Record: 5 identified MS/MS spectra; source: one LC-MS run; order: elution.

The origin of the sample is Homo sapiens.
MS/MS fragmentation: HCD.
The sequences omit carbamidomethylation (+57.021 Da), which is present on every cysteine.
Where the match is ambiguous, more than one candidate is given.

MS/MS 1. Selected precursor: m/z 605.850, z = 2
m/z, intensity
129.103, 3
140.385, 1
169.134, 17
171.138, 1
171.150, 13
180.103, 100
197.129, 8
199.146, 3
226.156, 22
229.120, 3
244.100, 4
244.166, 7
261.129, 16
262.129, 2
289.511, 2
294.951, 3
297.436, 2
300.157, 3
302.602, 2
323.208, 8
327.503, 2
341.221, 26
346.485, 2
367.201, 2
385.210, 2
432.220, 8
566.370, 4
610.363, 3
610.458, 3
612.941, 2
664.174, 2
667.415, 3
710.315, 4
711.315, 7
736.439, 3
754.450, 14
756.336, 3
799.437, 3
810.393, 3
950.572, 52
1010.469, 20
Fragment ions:
129.103  y1-H2O
197.129  b2-CH4SO
226.156  y2-H2O
244.166  y2
261.129  b2
323.208  y3-H2O
341.221  y3
385.210  internal PVST
566.370  y5
610.363  internal PVSTPK
667.415  y6
736.439  y7-H2O
754.450  y7
950.572  y9
Possible sequences: {"LM(ox)PVSTPKPPK": "99%"}

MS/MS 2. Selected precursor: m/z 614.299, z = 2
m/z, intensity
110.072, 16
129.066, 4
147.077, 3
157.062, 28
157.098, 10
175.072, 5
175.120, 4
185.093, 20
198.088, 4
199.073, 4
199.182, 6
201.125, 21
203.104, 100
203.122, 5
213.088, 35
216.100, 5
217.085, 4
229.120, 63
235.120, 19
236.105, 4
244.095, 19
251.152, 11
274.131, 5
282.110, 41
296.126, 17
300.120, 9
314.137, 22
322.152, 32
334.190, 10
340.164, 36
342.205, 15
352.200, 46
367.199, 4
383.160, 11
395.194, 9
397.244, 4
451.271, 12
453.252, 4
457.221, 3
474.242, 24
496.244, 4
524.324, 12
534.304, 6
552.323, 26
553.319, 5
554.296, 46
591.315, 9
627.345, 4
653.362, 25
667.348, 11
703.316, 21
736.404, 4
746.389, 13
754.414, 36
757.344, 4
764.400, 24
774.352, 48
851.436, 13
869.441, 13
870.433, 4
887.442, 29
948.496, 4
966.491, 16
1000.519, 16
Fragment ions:
110.072  immonium H
147.077  a2
157.062  b2-H2O
175.072  b2
185.093  y2-H2O
203.104  y2
244.095  b3-H2O
282.110  internal SPD-H2O
296.126  internal PDT-H2O
300.120  internal SPD
314.137  internal PDT
322.152  y3-H2O
334.190  internal TIH-H2O
340.164  y3
352.200  internal TIH
451.271  internal VTIH
453.252  y4
554.296  y5
653.362  y6
736.404  y7-H2O
754.414  y7
757.344  b8-H2O
851.436  y8-H2O
869.441  y8
870.433  b9-H2O
966.491  y9
Possible sequences: {"SSSPDTVTIHPS": "99%"}

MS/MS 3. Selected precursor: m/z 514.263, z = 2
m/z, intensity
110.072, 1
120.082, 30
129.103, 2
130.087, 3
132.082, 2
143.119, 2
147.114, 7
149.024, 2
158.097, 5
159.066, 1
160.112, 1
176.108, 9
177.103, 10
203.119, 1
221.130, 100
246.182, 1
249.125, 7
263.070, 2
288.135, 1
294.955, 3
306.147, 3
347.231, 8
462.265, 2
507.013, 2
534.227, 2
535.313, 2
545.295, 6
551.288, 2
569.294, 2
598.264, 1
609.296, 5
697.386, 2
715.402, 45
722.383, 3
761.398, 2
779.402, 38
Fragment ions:
120.082  immonium F
129.103  y1-H2O
130.087  y1-NH3
147.114  y1
221.130  a2
246.182  y2
249.125  b2
263.070  internal M(ox)D
288.135  b3-H2O
306.147  b3
347.231  y3
545.295  y5-CH4SO
609.296  y5
715.402  y7-CH4SO
722.383  y6
761.398  y7-H2O
779.402  y7
Possible sequences: {"TFGLM(ox)DTVK": "99%"}

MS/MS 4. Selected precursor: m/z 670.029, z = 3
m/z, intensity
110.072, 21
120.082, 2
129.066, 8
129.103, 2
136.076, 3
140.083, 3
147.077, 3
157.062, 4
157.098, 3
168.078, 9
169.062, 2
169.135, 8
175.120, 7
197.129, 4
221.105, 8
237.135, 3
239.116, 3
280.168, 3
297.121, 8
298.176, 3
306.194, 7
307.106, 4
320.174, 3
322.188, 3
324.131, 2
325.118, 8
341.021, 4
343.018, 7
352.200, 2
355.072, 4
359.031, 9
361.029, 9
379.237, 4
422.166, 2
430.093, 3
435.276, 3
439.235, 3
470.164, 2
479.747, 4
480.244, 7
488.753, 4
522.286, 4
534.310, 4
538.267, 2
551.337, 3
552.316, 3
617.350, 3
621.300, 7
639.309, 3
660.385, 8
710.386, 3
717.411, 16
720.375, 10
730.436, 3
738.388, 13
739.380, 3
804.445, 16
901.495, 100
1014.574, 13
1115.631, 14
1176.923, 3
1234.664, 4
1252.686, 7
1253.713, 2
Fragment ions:
110.072  immonium H
120.082  immonium F
168.078  b2-H2O
169.062  b2-NH3
169.135  internal PV-CO
175.120  y1
197.129  internal PV
221.105  internal HT-H2O
237.135  internal VH
239.116  internal HT
280.168  internal PVT-H2O
298.176  internal PVT
322.188  y2
352.200  internal HTL
435.276  y3
439.235  internal TVHT
488.753  b10-H2O(2+)
534.310  internal PVTVH
538.267  b6-H2O
639.309  b7-H2O
660.385  y5
717.411  y6
738.388  b8-H2O
739.380  b8-NH3
804.445  y7
901.495  y8
1014.574  y9
1115.631  y10
1234.664  y11-H2O
1252.686  y11
Possible sequences: {"QGSSPVTVHTLPSGPQLFR": "99%"}

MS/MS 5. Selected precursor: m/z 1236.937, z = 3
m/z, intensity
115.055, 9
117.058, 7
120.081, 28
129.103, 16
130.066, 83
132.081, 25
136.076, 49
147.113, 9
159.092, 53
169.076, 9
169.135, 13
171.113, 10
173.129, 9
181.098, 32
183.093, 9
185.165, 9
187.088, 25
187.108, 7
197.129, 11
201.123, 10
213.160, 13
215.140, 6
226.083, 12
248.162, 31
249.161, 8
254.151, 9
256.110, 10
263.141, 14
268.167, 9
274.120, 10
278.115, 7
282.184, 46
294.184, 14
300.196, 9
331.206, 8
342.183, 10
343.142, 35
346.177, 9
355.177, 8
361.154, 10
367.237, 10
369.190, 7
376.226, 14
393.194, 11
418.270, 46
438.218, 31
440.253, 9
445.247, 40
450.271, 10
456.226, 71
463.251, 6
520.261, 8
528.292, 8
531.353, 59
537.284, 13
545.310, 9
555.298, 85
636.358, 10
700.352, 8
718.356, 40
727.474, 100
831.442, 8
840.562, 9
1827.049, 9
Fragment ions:
120.081  immonium F
129.103  y1-H2O
136.076  immonium Y
147.113  y1
159.092  immonium W
169.135  internal PV-CO
171.113  internal LG
185.165  internal LV-CO
197.129  internal PV
201.123  y4-NH3(2+)
213.160  internal LV
215.140  internal TI
248.162  y2
256.110  b2-H2O
263.141  internal VY
274.120  b2
278.115  internal NY
282.184  internal SLV-H2O
300.196  internal SLV
343.142  b3-H2O
361.154  b3
367.237  internal PVLG
376.226  internal LVY
418.270  y4
440.253  internal PTIQ
456.226  b4-H2O
531.353  y5
555.298  b5-H2O
718.356  b6-H2O
727.474  y7
831.442  b7-H2O
840.562  y8
Possible sequences: {"SWSLVYLPTIQSCWNYGFSCSSDELPVLGLTK selected as M+1": "90%"}